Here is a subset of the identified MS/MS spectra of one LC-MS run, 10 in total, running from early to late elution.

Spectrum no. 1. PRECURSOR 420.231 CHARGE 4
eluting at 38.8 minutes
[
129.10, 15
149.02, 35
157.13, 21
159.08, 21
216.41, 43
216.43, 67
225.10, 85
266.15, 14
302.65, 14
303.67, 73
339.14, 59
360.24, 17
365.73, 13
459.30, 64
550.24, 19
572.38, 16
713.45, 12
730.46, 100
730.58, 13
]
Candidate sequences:
1. SHNPNVDAIGTIVGRK: probable
Chemical formula: C71H120N24O23
Calculated mass: 1676.8958 Da
Intensity explained: 58%
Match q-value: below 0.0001
Protein match: Transcription termination/antitermination protein NusA (nusA, A0AAX1K075)
Residues the ladder does not order: S1-H2, P4-N5, V6-I9, G10-T11, G14-K16
Identified fragments: y3 = 360.24, y4 = 459.30, y5 = 572.38, y7 = 730.46, y7²⁺ = 365.73, b2 = 225.10, b3 = 339.14, b5 = 550.24, y1-H2O = 129.10, GT internal = 159.08

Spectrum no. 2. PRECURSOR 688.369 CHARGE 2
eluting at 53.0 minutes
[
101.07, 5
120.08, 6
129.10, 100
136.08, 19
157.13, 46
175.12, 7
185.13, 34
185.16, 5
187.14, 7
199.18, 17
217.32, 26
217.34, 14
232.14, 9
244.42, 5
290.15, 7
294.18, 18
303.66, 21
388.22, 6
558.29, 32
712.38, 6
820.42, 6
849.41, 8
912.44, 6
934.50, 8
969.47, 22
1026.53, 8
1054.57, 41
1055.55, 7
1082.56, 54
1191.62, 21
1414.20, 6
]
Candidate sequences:
1. ALADAARENGLKF: probable
Chemical formula: C60H98N18O19
Calculated mass: 1374.7256 Da
Intensity explained: 44%
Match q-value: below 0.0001
Protein match: Large ribosomal subunit protein uL18 (rplR, Q8DS29)
Residues the ladder does not order: A1-L2, A3-A5, A6-N9, K12-F13
Identified fragments: y2 = 294.18, y8 = 934.50, y11 = 1191.62, b2 = 185.13, b9 = 912.44, b10 = 969.47, b11 = 1082.56, a2 = 157.13, a11 = 1054.57, imm. F = 120.08

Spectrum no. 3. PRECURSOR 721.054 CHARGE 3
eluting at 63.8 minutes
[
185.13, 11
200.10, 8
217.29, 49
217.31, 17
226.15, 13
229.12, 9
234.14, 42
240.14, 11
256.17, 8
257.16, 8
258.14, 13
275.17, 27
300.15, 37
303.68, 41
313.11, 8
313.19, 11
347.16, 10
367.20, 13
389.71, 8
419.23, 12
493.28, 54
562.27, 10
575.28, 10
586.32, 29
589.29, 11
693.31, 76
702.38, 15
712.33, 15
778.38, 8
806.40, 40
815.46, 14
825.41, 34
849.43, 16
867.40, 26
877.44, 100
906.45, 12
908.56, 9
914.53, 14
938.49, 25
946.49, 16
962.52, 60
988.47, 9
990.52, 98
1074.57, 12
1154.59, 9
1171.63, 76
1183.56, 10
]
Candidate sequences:
1. GRAGGYMIALPKEDQNLLSK: probable
Chemical formula: C94H157N27O29S
Calculated mass: 2160.1361 Da
Intensity explained: 55%
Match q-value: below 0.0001
Protein match: ATP-dependent zinc metalloprotease FtsH (ftsH, A0AAX1K1F0)
Residues the ladder does not order: G1-Y6, E13-L18, S19-K20
Identified fragments: y2 = 234.14, y8 = 946.49, y9 = 1074.57, y10 = 1171.63, y10²⁺ = 586.32, b6 = 562.27, b7 = 693.31, b7²⁺ = 347.16, b8 = 806.40, b9 = 877.44, b10 = 990.52, y10-NH3 = 1154.59, a10 = 962.52, IA internal = 185.13, PK internal = 226.15, KE-H2O internal = 240.14, KE internal = 258.14, PKEDQN internal = 712.33

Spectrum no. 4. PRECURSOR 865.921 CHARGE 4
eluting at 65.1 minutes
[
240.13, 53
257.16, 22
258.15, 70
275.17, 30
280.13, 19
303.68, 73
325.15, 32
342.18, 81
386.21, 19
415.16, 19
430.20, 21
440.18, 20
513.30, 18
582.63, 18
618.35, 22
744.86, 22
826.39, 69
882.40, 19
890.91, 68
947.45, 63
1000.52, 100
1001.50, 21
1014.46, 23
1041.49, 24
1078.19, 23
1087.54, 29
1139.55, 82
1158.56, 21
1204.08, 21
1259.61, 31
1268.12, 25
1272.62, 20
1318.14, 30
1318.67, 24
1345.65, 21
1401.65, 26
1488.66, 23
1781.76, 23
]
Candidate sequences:
1. NNLDNNAAVEKGDVLIEYSENASPNRQTEQK: probable
Chemical formula: C143H230N44O56
Calculated mass: 3459.6502 Da
Intensity explained: 66%
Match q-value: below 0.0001
Protein match: HlyD family efflux transporter periplasmic adaptor subunit (IGS65_006445, A0AAX1K0S8)
Residues the ladder does not order: D4-V9, E10-K11, G12-L15, N21-A22, P24-E29, Q30-K31
Identified fragments: y2 = 275.17, y8 = 1000.52, y9 = 1087.54, y11 = 1272.62, y12 = 1401.65, y13²⁺ = 744.86, y14²⁺ = 826.39, y15²⁺ = 890.91, y16²⁺ = 947.45, y20²⁺ = 1139.55, y22²⁺ = 1268.12, y29³⁺ = 1078.19, b3 = 342.18, y2-H2O = 257.16, y2-NH3 = 258.15, y3-H2O = 386.21, y15-NH3²⁺ = 882.40, y22-NH3²⁺ = 1259.61, b3-NH3 = 325.15, b4-NH3 = 440.18, DNNA internal = 415.16

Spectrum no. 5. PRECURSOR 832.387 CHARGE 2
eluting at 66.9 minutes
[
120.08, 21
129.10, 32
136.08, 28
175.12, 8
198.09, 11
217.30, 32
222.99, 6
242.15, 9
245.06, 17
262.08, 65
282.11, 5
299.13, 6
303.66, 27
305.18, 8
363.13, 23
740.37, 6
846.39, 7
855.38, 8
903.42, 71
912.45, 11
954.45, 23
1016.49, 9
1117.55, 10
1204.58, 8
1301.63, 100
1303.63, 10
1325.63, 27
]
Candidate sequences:
1. M[+15.9949]NTPSTIGGNWQWR: secure
Chemical formula: C72H106N22O22S
Calculated mass: 1662.7573 Da
Intensity explained: 54%
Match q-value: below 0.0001
Protein match: 4-alpha-glucanotransferase (malQ, A0AAX1K2T7)
Residues the ladder does not order: M1-N2, T6-I7, G8-W13
Identified fragments: y1 = 175.12, y7 = 903.42, y9 = 1117.55, y10 = 1204.58, y11 = 1301.63, b2 = 262.08, b3 = 363.13, b2-CH4SO = 198.09, b2-NH3 = 245.06, b3-CH4SO = 299.13

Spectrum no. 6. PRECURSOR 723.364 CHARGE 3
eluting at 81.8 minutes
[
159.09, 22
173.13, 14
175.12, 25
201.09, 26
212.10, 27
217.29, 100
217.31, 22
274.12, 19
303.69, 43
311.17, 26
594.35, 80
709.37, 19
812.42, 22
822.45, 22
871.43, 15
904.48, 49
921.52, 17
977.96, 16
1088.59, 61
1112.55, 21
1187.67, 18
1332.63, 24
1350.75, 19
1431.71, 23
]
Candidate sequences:
1. GQDMIC[+57.0215]IYVAIGQKESTVR: probable
Chemical formula: C92H154N26O30S2
Calculated mass: 2167.0766 Da
Intensity explained: 37%
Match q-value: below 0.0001
Protein match: ATP synthase subunit alpha (atpA, P95787)
Residues the ladder does not order: G1-I5, C6-I7, A10-I11, G12-V18
Identified fragments: y1 = 175.12, y8 = 904.48, y10 = 1088.59, y11 = 1187.67, y11²⁺ = 594.35, y12 = 1350.75, y14²⁺ = 812.42

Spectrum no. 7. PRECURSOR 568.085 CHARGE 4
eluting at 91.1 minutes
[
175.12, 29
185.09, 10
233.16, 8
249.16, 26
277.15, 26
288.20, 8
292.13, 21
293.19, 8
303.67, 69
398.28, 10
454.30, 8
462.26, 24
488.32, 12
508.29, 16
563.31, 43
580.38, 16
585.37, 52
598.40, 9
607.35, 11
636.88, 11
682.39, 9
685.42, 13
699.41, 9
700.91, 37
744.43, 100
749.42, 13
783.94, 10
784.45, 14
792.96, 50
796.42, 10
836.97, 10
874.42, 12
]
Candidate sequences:
1. KIGVVTSPSGAVIRDIITTVSR: probable
Chemical formula: C99H177N29O31
Calculated mass: 2268.3165 Da
Intensity explained: 53%
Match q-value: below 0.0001
Protein match: Exodeoxyribonuclease 7 large subunit (xseA, Q8DVB5)
Residues the ladder does not order: K1-V4, V5-T6, G10-A11, V12-I17, T19-S21
Identified fragments: y1 = 175.12, y4 = 462.26, y5 = 563.31, y11²⁺ = 636.88, y13²⁺ = 700.91, y14²⁺ = 744.43, y15²⁺ = 792.96, b4 = 398.28, b6 = 598.40, b7 = 685.42, y15-H2O²⁺ = 783.94, y15-NH3²⁺ = 784.45, b6-H2O = 580.38, SP internal = 185.09

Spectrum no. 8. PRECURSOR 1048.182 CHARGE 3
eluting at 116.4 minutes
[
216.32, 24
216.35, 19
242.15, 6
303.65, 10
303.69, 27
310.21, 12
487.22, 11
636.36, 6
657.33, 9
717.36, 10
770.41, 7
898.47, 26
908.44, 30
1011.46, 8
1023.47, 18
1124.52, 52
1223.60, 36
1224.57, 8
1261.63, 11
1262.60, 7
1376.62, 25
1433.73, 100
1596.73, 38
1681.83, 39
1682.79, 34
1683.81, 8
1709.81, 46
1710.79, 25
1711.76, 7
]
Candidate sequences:
1. TRNDGILQTFDDYGIPLVTDGGEQNYLK: probable
Chemical formula: C138H212N36O48
Calculated mass: 3141.5255 Da
Intensity explained: 67%
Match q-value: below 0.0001
Protein match: ATP-dependent helicase/nuclease subunit A (addA, Q8DT76)
Residues the ladder does not order: T1-D4, G5-I6, T9-D11, Y13-G14, P16-L17, G21-K28
Identified fragments: y8 = 908.44, y9 = 1023.47, y10 = 1124.52, y11 = 1223.60, y13 = 1433.73, y13²⁺ = 717.36, b4 = 487.22, b6 = 657.33, b7 = 770.41, b8 = 898.47, b11 = 1261.63, b12 = 1376.62, b14 = 1596.73, b15 = 1709.81, LQ internal = 242.15, PLV internal = 310.21

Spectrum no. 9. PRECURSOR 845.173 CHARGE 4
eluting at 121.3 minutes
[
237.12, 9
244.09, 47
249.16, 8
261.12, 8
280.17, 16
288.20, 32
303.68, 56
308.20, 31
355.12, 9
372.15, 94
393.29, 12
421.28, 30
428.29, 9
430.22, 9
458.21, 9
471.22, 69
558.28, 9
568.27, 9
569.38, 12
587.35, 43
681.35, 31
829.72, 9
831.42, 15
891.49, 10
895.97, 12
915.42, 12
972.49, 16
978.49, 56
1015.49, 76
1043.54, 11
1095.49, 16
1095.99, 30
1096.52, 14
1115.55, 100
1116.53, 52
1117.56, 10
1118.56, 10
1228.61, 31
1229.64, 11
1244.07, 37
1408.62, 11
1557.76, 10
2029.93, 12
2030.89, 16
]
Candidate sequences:
1. DQQVPLPIPTVC[+57.0215]PSC[+57.0215]QSELIHFEDEVALR: probable
Chemical formula: C147H233N39O48S2
Calculated mass: 3376.6432 Da
Intensity explained: 71%
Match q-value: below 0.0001
Protein match: DNA ligase (ligA, Q8DT49)
Residues the ladder does not order: D1-Q2, P7-I8, P9-V11, P13-Q16, S17-L19, E23-D24, E25-A27, L28-R29
Identified fragments: y2 = 288.20, y5 = 587.35, y7 = 831.42, y8 = 978.49, y9 = 1115.55, y9²⁺ = 558.28, y10 = 1228.61, y13 = 1557.76, y17 = 2029.93, y17²⁺ = 1015.49, y18²⁺ = 1095.49, y21²⁺ = 1244.07, y21³⁺ = 829.72, b2 = 244.09, b3 = 372.15, b4 = 471.22, b5 = 568.27, b6 = 681.35, b8 = 891.49, b3-NH3 = 355.12, PLP internal = 308.20, PLPI internal = 421.28, y18²⁺+i = 1095.99

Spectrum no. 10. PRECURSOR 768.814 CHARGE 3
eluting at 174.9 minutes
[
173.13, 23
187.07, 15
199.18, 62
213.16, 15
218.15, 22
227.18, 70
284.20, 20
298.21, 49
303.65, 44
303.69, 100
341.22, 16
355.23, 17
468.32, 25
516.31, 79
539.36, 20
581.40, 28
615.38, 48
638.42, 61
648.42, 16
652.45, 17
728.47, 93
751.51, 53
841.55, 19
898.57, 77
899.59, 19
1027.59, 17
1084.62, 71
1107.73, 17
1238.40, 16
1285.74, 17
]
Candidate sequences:
1. ILALGIAVLGVSLGEGILVANIAK: secure
Chemical formula: C107H190N26O29
Calculated mass: 2303.4192 Da
Intensity explained: 69%
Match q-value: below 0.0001
Protein match: ATP synthase subunit c (atpE, P95783)
Residues the ladder does not order: L4-G5, L9-L13, G14-E15, A20-I22, A23-K24
Identified fragments: y2 = 218.15, y5 = 516.31, y6 = 615.38, y7 = 728.47, y8 = 841.55, y9 = 898.57, y11 = 1084.62, b2 = 227.18, b3 = 298.21, b5 = 468.32, b6 = 581.40, b7 = 652.45, b8 = 751.51, a2 = 199.18, GE internal = 187.07, VL internal = 213.16, LGI internal = 284.20, GIAV internal = 341.22, LALG internal = 355.23

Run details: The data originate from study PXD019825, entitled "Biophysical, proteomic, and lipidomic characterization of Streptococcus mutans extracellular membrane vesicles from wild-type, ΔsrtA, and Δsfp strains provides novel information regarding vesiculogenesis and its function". The sample material stems from Streptococcus mutans serotype C. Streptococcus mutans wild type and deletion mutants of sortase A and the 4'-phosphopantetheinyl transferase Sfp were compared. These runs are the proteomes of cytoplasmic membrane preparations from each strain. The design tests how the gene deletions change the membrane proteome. Recorded for this sample: material: cytoplasmic membrane; medium: Terleckyj defined medium; genotype: wild type. The peptides come from proteins digested with trypsin. MS used: Q Exactive HF.